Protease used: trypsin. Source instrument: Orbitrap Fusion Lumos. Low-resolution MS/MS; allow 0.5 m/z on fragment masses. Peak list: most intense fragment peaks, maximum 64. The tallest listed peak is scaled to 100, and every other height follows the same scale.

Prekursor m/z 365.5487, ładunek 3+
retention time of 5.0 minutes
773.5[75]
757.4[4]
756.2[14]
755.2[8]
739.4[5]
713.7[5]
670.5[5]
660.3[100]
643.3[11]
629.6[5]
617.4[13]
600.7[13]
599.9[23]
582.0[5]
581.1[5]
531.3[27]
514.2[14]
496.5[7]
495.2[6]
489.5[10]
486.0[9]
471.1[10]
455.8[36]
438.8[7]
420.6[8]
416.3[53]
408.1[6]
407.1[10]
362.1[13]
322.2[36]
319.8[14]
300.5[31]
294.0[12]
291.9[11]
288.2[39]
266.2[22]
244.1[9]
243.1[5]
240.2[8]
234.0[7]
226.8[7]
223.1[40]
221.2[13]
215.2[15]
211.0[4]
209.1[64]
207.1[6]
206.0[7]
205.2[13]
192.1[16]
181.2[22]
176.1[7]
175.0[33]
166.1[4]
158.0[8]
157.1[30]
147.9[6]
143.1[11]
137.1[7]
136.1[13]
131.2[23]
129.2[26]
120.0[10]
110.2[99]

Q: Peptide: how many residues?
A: It has 9 residues.

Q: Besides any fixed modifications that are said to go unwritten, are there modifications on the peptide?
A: None.

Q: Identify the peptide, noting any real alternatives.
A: LAHLEDKLR (prob. 99%)

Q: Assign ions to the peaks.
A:
110.2  imm. H
157.1  a2+ or y1-H2O+
175.0  y1+
266.2  y4++
288.2  y2+
322.2  b3+
416.3  y3+
455.8  y7++
531.3  y4+
643.3  y5-NH3+
660.3  y5+
773.5  y6+

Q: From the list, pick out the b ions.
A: b3.